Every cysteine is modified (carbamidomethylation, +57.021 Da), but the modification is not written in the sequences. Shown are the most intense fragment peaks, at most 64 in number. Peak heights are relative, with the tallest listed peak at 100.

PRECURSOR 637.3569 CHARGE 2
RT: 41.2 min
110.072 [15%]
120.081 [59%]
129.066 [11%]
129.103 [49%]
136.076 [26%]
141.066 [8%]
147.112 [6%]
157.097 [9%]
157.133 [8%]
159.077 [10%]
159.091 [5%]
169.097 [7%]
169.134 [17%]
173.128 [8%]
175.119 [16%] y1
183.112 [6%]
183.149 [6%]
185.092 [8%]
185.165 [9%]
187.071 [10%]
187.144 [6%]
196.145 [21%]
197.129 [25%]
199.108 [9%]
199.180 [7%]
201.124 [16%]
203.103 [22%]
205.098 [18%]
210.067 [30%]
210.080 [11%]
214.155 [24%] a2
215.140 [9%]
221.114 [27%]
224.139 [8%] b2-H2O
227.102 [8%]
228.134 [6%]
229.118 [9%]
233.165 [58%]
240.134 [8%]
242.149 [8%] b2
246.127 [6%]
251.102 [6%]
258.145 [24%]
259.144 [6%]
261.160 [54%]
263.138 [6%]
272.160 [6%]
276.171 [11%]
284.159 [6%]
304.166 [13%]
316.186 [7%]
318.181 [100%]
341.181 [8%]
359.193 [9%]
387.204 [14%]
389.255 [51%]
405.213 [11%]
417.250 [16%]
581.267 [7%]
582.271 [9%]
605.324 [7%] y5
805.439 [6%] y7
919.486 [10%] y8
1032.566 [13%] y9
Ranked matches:
  QILNSLTSLER, fairly confident, 90%
Elemental formula: C54H96N16O19; Theoretical neutral mass: 1272.7038 Da; Bonds covered: 5 of 10; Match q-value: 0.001; Order not fixed by the main ion series: Q1-I2, S5-L6, T7-E10

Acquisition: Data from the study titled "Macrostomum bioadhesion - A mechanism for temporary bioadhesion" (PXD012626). Organism(s): Macrostomum lignano. Sample conditions: strain: DV1. Digestion of the proteins employed trypsin. Spectra from Q Exactive, fragmentation method HCD.